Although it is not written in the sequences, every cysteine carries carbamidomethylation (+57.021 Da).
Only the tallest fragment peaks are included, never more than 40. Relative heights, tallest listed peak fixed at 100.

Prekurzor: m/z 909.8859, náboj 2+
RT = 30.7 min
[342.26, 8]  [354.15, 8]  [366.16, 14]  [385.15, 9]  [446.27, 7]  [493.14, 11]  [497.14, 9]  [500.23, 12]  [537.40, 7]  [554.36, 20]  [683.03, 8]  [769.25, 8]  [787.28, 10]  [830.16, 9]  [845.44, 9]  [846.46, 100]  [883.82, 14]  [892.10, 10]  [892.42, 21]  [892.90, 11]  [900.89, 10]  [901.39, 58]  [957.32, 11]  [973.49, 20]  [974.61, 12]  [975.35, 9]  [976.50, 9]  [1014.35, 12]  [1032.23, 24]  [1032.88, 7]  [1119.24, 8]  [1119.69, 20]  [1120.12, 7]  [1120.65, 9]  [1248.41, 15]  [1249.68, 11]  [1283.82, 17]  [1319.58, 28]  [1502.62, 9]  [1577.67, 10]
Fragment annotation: {"b5": 500.23, "b6-NH3": 554.36, "b8-H2O": 769.25, "b8": 787.28, "y8": 846.46, "precursor-H2O(2+)": 900.89, "y9-H2O": 957.32, "b10": 973.49, "b10+i": 974.61, "y9": 975.35, "y10-H2O": 1014.35, "y10": 1032.23, "y11": 1119.69, "y12": 1248.41, "y13": 1319.58, "b15": 1502.62}
Putative peptide: QNSAVAESGEPDSDDAAR
Chance of being right: 0.90
Alternative assignments: none close
PTMs: none; Calculated mass: 1817.7664 Da; Mass error: -5.0 ppm; Matched intensity: 52%; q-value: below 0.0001; Protein's organism: Prymnesium parvum

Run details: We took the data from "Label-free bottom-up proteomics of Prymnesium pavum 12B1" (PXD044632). The sample material stems from Prymnesium parvum. Recorded for this sample: strain: 12B1; material: lyophilized cell pellet; extract: tryptic peptides (urea/SDS lysate). Digestion: trypsin. Instrument and fragmentation method: Orbitrap Fusion, CID. Expect fragment mass errors of up to 0.5 m/z.